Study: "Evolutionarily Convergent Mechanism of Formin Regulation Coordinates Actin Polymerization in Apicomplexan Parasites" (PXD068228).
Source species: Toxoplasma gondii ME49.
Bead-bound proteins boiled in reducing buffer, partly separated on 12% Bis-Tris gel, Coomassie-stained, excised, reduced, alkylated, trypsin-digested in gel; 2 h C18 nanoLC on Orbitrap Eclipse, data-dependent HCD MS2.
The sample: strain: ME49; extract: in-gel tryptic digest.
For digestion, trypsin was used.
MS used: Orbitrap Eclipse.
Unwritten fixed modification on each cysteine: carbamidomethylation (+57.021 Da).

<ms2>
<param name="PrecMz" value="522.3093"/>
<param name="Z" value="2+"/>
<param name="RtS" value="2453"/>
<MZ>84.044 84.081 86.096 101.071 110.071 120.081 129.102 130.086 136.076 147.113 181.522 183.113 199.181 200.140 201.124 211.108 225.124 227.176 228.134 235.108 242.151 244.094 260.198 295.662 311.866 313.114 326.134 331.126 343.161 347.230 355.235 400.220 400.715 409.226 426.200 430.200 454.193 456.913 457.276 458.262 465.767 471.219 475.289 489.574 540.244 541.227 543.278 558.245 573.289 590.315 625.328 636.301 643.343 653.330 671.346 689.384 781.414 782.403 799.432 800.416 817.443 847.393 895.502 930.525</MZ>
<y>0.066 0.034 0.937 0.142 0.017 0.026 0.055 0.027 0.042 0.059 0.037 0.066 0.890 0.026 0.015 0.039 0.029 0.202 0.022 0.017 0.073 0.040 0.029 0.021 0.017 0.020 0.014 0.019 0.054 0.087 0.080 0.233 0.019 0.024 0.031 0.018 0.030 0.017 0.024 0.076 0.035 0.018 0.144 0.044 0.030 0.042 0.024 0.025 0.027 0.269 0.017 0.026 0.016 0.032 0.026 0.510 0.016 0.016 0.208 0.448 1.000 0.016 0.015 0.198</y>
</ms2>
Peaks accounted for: 147.113 (y1); 260.198 (y2); 347.230 (y3); 475.289 (y4); 590.315 (y5); 295.662 (y5^2+); 689.384 (y6); 817.443 (y7); 409.226 (y7^2+); 930.525 (y8); 465.767 (y8^2+); 227.176 (b2); 355.235 (b3); 129.102 (y1-18); 130.086 (y1-17); 457.276 (y4-18); 458.262 (y4-17); 573.289 (y5-17); 799.432 (y7-18); 800.416 (y7-17); 400.220 (y7-18^2+); 400.715 (y7-17^2+); 199.181 (a2); 183.113 (int SL-18); 200.140 (int QV-28); 201.124 (int SL); 228.134 (int QV); 242.151 (int IQ); 244.094 (int DQ); 313.114 (int DQS-18); 331.126 (int DQS); 343.161 (int QVD); 471.219 (int QVDQ); 84.044 (immonium Q-17); 84.081 (immonium K-17); 86.096 (immonium L/I); 101.071 (immonium Q)
Matches:
  IIQVDQSLK, 0.99
PTMs: none
Precursor mass error: +1.7 ppm
Bond coverage: 8 of 8
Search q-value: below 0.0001
Protein match: Preprotein translocase Sec61, putative (TGME49_269980, A0A125YSW4)
Position in protein: 101-109
Species: Toxoplasma gondii
Precursor neutral mass: 1042.604 Da